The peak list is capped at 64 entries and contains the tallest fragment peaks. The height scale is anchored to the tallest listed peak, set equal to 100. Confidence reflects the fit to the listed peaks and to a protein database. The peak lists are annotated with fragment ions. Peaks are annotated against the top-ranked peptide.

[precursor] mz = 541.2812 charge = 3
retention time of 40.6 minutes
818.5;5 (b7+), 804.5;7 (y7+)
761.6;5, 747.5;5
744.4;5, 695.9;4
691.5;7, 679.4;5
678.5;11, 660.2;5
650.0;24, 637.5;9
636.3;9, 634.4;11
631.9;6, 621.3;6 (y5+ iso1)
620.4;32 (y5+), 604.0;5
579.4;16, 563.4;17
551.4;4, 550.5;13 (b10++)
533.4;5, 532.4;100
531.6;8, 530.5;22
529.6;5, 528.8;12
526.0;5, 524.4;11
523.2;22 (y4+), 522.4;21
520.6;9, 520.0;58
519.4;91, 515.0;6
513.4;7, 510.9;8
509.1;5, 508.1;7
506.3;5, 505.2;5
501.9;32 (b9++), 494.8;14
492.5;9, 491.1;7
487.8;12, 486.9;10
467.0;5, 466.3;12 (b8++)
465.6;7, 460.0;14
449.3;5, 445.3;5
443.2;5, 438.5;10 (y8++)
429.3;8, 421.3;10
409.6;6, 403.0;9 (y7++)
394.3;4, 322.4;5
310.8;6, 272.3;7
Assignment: M[Oxidation]QKEITALAPSTM[Carbamidomethyl]K (25%) or [Carbamidomethyl]-M[Oxidation]QKEITALAPSTMK (5%) or something else (70%)
These differ only in where the modification sits.
Observed mass: 1620.822 Da

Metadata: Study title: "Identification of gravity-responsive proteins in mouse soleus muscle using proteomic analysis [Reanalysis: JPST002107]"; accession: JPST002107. The sample comes from Mus musculus. Protease for the digest: trypsin. Acquired on LTQ Orbitrap Elite. Fragment tolerance: 0.5 m/z.